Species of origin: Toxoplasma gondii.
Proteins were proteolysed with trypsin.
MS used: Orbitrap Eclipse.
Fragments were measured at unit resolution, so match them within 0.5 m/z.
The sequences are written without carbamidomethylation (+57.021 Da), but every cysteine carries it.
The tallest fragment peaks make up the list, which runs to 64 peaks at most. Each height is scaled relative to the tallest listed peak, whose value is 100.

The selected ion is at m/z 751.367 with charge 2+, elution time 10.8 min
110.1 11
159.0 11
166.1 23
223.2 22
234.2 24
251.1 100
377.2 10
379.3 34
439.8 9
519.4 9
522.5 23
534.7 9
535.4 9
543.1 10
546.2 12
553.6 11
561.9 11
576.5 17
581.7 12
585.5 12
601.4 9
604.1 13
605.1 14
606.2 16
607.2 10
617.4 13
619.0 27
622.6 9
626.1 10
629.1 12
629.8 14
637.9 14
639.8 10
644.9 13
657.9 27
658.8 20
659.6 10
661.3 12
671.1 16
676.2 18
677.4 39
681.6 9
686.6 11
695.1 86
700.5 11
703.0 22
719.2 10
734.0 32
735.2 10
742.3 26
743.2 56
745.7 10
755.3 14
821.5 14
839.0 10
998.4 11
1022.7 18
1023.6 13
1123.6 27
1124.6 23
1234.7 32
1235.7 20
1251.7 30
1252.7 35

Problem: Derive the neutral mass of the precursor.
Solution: 1500.719 Da, the result of (m/z minus 1.00728) times 2.

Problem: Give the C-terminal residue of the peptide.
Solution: K, lysine.

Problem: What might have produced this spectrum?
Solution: LHQTSNNTASATEK
Match confidence: 99%

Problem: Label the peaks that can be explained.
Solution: 377.2 -> y(3) | 535.4 -> y(5) | 606.2 -> y(6) | 821.5 -> y(8) | 1022.7 -> y(10) | 1123.6 -> y(11) | 1251.7 -> y(12) | 695.1 -> y(13)(2+) | 251.1 -> b(2) | 379.3 -> b(3) | 681.6 -> b(6) | 1234.7 -> y(12)-NH3 | 223.2 -> a(2) | 742.3 -> precursor-H2O(2+) | 110.1 -> imm. H | 1023.6 -> y(10) iso1 | 1124.6 -> y(11) iso1 | 1235.7 -> y(12)-NH3 iso1